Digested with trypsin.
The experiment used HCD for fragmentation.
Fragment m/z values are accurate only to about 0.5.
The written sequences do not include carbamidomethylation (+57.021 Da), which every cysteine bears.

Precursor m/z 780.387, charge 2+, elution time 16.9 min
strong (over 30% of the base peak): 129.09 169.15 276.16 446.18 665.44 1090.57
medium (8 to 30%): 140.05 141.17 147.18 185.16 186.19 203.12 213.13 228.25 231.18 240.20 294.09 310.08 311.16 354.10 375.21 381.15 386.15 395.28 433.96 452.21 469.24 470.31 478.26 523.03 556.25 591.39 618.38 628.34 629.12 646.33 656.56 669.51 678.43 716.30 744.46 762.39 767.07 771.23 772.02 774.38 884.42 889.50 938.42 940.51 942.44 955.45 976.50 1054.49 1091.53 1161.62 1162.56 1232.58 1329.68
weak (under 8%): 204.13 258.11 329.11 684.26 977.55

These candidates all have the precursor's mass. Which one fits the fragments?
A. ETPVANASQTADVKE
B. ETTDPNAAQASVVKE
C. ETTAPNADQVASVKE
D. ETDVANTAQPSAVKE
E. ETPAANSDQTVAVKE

E
Matches (b and y ions) = 8 for A, 8 for B, 7 for C, 8 for D and 15 for E.

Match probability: 0.99
Ions assigned: 203.12 -> a2+, 213.13 -> b2-H2O+, 231.18 -> b2+, 258.11 -> y2-H2O+, 276.16 -> y2+, 310.08 -> b3-H2O+, 375.21 -> y3+, 381.15 -> b4-H2O+, 446.18 -> y4+, 452.21 -> b5-H2O+, 556.25 -> a6+, 628.34 -> y6-H2O+, 646.33 -> y6+, 665.44 -> y13++, 774.38 -> y7+, 889.50 -> y8+, 976.50 -> y9+, 977.55 -> y9+ isotope, 1090.57 -> y10+, 1091.53 -> y10+ isotope, 1161.62 -> y11+, 1162.56 -> y11+ isotope, 1232.58 -> y12+, 1329.68 -> y13+